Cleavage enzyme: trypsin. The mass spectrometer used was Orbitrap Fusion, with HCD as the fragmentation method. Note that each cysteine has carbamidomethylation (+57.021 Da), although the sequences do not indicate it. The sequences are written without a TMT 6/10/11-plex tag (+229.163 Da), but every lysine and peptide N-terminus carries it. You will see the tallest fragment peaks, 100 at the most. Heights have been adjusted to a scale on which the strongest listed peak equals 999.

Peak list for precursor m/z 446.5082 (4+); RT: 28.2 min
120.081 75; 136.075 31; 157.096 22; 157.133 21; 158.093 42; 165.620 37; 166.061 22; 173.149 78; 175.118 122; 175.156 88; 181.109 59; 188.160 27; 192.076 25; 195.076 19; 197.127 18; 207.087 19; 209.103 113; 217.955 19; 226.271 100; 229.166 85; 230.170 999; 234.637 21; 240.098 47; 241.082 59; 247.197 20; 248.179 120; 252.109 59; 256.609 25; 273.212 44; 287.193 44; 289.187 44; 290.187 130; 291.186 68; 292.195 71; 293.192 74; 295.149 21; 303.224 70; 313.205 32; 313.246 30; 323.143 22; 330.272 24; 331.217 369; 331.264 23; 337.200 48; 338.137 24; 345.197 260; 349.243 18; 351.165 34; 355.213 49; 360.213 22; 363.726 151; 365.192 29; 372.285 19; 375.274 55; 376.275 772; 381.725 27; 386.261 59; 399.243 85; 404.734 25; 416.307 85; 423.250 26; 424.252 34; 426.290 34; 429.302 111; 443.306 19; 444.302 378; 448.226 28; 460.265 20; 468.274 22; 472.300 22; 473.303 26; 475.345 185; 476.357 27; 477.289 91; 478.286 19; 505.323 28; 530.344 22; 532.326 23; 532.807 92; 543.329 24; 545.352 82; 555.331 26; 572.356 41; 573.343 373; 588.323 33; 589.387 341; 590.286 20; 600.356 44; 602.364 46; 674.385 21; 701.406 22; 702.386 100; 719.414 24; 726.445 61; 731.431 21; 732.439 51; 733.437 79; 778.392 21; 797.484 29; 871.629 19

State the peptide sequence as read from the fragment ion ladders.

Converting the precursor at m/z 446.5082 (4+) to neutral mass gives 1782.004 Da.

y series, read from the C-terminus, starting from water plus a proton (19.018):
y1 376.275: +357.257 = K(+229.16)
y2 475.345: +99.070 = V
y3 589.387: +114.042 = N
y4 726.445: +137.058 = H
y5 797.484: +71.039 = A
Last y -> MH+ (whole peptide): 985.53 = residues not identified by this step

Start at 1.007 (a proton) and follow the b series from the N-terminus:
b1 331.217: +330.210 = T with the terminal +229.16
b2 444.302: +113.085 = L/I
b3 573.343: +129.041 = E
b4 702.386: +129.043 = E

Across the two ladders, b 702.386 to the complement of y 797.484: 284.15 = a gap that fits Q + R (order open)

Result: TLEE{284.15}AHNVK, incomplete where a mass is shown. L stands for leucine or isoleucine, which have the same mass.

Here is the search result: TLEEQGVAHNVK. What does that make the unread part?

Gap 284.15 -> QGV (284.148)
Peptide mass: 1782.004 Da (calculated).

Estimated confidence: 99%
Peaks accounted for: 376.28: y1 | 475.35: y2 | 589.39: y3 | 726.45: y4 | 363.73: y4^2 | 797.48: y5 | 399.24: y5^2 | 477.29: y7^2 | 331.22: b1 | 444.30: b2 | 573.34: b3 | 702.39: b4 | 572.36: y3-NH3 | 355.21: y4-NH3^2 | 532.81: y8-NH3^2 | 426.29: b2-H2O | 555.33: b3-H2O | 303.22: a1 | 416.31: a2 | 545.35: a3 | 157.10: internal GV | 181.11: internal AH-CO | 209.10: internal AH | 252.11: internal HN | 323.14: internal AHN | 365.19: internal GVAH | 230.17: intact tag